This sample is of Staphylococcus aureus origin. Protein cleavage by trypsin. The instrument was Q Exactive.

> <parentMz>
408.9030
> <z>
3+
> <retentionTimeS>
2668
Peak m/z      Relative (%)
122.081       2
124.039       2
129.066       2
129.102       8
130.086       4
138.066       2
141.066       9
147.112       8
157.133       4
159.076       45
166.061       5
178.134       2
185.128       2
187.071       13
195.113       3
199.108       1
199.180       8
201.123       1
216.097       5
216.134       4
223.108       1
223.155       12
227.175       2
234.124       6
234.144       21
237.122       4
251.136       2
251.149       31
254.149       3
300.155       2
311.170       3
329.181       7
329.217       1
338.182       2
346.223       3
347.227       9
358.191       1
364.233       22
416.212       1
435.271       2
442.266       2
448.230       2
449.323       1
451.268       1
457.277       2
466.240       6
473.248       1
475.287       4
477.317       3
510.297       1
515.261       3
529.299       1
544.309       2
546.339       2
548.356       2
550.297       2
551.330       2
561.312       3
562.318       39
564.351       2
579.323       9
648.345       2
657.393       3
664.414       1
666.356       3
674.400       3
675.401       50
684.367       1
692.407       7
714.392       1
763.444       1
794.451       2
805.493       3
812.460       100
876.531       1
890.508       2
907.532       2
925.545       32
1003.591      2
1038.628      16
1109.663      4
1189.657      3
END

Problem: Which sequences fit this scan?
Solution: DALLHISQISK
Certainty: 99%

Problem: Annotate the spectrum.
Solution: 129.102 -> y_1-18, 130.086 -> y_1-17, 147.112 -> y_1, 157.133 -> int. AL-28, 159.076 -> a_2, 185.128 -> int. AL, 187.071 -> b_2, 199.180 -> int. LL-28, 201.123 -> int. IS, 216.097 -> int. SQ, 216.134 -> y_2-18, 223.155 -> int. LH-28, 227.175 -> int. LL, 234.144 -> y_2, 251.149 -> int. LH, 300.155 -> b_3, 311.170 -> int. ISQ-18, 329.181 -> int. ISQ, 329.217 -> y_3-18, 338.182 -> int. HIS, 347.227 -> y_3, 364.233 -> int. LLH, 416.212 -> int. SQIS, 435.271 -> int. ALLH, 442.266 -> int. ISQI, 451.268 -> int. LHIS, 457.277 -> y_4-18, 466.240 -> int. HISQ, 475.287 -> y_4, 477.317 -> int. LLHI, 544.309 -> y_5-18, 550.297 -> b_5, 562.318 -> y_5, 657.393 -> y_6-18, 675.401 -> y_6, 794.451 -> y_7-18, 812.460 -> y_7, 907.532 -> y_8-18, 925.545 -> y_8, 1038.628 -> y_9, 1109.663 -> y_10